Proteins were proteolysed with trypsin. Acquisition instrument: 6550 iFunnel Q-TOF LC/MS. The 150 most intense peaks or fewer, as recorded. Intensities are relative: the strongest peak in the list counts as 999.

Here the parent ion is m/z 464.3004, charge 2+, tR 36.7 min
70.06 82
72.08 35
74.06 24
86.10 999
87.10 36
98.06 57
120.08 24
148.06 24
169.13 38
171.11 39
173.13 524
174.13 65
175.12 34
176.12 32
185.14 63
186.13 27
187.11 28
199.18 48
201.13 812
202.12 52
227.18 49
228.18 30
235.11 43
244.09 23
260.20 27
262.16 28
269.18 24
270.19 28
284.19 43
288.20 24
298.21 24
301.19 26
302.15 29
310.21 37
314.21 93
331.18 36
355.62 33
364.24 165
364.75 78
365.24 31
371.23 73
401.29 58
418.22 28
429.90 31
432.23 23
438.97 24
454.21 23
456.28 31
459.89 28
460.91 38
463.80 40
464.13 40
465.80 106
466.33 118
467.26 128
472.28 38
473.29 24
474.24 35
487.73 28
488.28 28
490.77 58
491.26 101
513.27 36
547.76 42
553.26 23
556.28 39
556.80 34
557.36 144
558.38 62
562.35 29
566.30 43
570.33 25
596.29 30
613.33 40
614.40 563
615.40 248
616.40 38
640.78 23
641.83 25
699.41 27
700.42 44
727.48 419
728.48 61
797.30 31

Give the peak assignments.
y1 +R at 175.12, y3 +LI at 401.29, y6 +GGV at 614.40, y7 +I at 727.48, y7^2 at 364.24, b2 +SL at 201.13, b3 +I at 314.21, b4 +G at 371.23, a2 at 173.13, int IG at 171.11, int LI-28 at 199.18, int LI at 227.18, int LIG at 284.19, immonium V at 72.08, immonium L/I at 86.10, immonium L/I isotope at 87.10, a2 isotope at 174.13, y6 isotope at 615.40, y6 2nd isotope at 616.40, y7 isotope at 728.48

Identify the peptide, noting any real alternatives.
#1 SLIGGVLIR - 0.95